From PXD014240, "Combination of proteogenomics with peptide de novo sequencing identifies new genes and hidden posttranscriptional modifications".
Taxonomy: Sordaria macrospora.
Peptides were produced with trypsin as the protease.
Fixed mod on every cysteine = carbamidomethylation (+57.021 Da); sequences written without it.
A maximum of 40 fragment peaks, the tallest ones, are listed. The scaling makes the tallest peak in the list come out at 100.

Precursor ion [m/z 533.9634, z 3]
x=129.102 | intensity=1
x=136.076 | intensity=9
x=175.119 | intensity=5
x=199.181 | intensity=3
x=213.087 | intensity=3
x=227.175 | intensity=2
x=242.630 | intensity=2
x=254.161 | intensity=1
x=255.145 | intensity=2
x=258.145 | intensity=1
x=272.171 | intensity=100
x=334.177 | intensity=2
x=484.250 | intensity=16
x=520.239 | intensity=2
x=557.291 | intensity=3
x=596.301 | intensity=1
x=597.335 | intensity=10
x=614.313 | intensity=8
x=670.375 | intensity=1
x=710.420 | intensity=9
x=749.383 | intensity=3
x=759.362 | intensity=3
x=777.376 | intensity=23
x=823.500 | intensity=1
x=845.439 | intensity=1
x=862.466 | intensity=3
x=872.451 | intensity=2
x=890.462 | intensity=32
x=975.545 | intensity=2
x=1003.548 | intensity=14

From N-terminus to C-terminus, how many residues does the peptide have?
Residues: 14.

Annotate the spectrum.
* 175.12 = y1 +R
* 272.17 = y2 +P
* 484.25 = y4 +PD
* 242.63 = y4(2+)
* 597.34 = y5 +L
* 710.42 = y6 +I
* 823.50 = y7 +L
* 258.15 = b2 +KE
* 557.29 = b5 +DAI
* 614.31 = b6 +G
* 777.38 = b7 +Y
* 890.46 = b8 +L
* 1003.55 = b9 +I
* 254.16 = y2-H2O
* 255.15 = y2-NH3
* 596.30 = b6-H2O
* 759.36 = b7-H2O
* 872.45 = b8-H2O
* 749.38 = a7
* 862.47 = a8
* 975.55 = a9
* 199.18 = int LI-CO
* 213.09 = int PD
* 227.18 = int LI
* 334.18 = int IGY
* 136.08 = imm(Y)

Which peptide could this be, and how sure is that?
1. KEDAIGYLILPDPR - very strong

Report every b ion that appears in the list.
b2, b5, b6, b7, b8 and b9.

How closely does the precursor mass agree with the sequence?
The m/z should be 533.9629 in theory, so the error is +1.0 ppm.

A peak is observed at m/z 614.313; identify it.
The peak at m/z 614.313 is b6: the first 6 residues (KEDAIG), charge 1+.

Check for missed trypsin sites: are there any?
n = 1; after K1.